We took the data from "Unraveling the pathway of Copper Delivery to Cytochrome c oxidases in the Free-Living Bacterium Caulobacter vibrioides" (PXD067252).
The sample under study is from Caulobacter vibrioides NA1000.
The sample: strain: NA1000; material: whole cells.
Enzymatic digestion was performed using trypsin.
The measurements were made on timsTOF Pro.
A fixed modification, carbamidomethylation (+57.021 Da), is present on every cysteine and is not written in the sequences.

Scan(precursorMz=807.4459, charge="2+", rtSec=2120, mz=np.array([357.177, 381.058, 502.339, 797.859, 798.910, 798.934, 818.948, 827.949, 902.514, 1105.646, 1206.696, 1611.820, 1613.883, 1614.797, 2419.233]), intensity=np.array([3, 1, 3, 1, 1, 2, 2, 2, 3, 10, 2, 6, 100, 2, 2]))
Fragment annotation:
502.34,y4
902.51,y7 +RED
357.18,b3 +NIE
798.93,precursor-NH3++
1613.88,precursor
Peptide call: NIEIIEREDLITR 90%
PTMs: none; Molecular formula: C69H120N20O24; Theoretical neutral mass: 1612.8784 Da; Intensity explained: 79%; Organism: Caulobacter vibrioides; Neutral mass: 1612.877 Da